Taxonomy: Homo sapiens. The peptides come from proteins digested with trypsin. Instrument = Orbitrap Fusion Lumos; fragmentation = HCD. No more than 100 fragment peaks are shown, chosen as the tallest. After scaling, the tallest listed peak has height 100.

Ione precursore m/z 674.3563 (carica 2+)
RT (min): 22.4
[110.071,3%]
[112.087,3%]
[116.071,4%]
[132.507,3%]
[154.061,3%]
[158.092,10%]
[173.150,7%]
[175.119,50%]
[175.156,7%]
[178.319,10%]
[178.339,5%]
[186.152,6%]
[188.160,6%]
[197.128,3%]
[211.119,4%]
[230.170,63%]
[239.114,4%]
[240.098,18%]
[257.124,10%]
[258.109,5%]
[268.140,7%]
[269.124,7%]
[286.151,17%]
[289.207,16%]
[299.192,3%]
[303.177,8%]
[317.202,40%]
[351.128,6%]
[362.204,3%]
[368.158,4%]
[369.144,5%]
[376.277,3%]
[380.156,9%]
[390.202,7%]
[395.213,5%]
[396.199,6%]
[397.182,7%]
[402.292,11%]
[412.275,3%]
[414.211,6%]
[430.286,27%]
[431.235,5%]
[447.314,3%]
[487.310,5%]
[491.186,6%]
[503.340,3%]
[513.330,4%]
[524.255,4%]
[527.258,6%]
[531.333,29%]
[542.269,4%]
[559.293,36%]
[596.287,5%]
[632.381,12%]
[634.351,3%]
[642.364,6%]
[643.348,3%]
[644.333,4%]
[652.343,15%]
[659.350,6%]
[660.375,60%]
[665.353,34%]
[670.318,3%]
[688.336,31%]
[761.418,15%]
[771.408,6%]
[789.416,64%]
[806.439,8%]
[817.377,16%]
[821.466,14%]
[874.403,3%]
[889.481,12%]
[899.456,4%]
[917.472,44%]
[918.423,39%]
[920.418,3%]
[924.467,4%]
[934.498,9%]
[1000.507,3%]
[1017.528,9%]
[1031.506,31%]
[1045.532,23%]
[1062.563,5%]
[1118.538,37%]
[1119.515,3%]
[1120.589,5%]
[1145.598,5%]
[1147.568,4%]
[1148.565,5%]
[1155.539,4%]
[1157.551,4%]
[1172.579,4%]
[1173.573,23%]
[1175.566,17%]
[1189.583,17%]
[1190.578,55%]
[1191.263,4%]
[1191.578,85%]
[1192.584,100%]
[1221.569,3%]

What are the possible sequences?
(tmt)-SLTEEQQQR, near certain, 99%

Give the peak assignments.
112.087 = imm(R-NH3), 158.092 = y1-NH3, 175.119 = y1, 230.170 = intact tag, 240.098 = int. EQ-H2O, 257.124 = int. QQ, 258.109 = int. EQ, 286.151 = y2-NH3, 289.207 = a1, 303.177 = y2, 317.202 = b1, 402.292 = a2, 412.275 = b2-H2O, 414.211 = y3-NH3, 430.286 = b2, 431.235 = y3, 503.340 = a3, 531.333 = b3, 542.269 = y4-NH3, 559.293 = y4, 632.381 = a4, 642.364 = b4-H2O, 660.375 = b4, 665.353 = precursor-H2O²⁺, 670.318 = y5-H2O, 688.336 = y5, 761.418 = a5, 771.408 = b5-H2O, 789.416 = b5, 817.377 = y6, 889.481 = a6, 899.456 = b6-H2O, 917.472 = b6, 918.423 = y7, 1031.506 = y8, 1045.532 = b7

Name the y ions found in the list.
y1, y2, y3, y4, y5, y6, y7 and y8.

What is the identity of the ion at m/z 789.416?
Identity of m/z 789.416: b5 - the first 5 residues (SLTEE), charge 1+.

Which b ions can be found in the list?
b1, b2, b3, b4, b5, b6 and b7.